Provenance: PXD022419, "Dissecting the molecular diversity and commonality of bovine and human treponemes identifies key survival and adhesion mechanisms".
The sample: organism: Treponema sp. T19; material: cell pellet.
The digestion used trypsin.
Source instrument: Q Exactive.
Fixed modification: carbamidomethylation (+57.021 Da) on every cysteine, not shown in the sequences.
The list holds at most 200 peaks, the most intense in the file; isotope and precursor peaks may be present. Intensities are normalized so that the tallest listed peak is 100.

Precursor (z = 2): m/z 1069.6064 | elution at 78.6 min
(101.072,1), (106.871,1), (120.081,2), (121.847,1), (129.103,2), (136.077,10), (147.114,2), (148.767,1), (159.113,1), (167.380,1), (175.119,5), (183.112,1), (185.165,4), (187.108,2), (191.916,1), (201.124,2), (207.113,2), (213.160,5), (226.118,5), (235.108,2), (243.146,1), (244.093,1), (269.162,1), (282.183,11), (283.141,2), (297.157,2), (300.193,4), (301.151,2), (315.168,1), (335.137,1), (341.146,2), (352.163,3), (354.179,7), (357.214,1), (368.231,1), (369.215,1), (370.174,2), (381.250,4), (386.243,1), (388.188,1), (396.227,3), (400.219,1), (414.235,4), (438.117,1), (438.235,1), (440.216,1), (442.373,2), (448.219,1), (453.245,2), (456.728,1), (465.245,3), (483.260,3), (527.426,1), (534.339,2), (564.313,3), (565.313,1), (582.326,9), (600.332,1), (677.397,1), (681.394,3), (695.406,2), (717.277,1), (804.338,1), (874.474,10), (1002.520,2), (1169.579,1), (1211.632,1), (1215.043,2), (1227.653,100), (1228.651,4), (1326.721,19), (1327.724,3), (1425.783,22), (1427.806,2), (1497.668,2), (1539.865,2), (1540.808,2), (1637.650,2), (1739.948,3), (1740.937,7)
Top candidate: VLSVGGSIVVPQQPNEVFLR (very high, 99%)
Formula: C97H160N26O28; Calculated monoisotopic mass: 2137.1895 Da; Share of listed intensity explained: 73%; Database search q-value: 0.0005; Protein match: Uridylate kinase (HMPREF9195_01489, A0AA87NPX6); Observed mass: 2137.198 Da
Assigned peaks: 101.072 = imm Q, 120.081 = imm F, 159.113 = int. SV-CO, 175.119 = y1, 183.112 = int. LS-H2O, 185.165 = a2, 187.108 = int. SV, 201.124 = int. LS, 213.160 = b2, 226.118 = int. PQ, 244.093 = int. NE, 282.183 = b3-H2O, 300.193 = b3, 301.151 = int. SVGG, 315.168 = int. GGSI, 341.146 = int. PNE, 354.179 = int. PQQ, 357.214 = int. LSVG, 381.250 = b4-H2O, 440.216 = int. PNEV, 453.245 = int. VPQQ, 534.339 = y4, 582.326 = b7-H2O, 600.332 = b7, 695.406 = b8-H2O, 874.474 = y7, 1002.520 = y8, 1227.653 = y10, 1228.651 = y10 isotope, 1326.721 = y11, 1327.724 = y11 isotope, 1425.783 = y12, 1739.948 = y16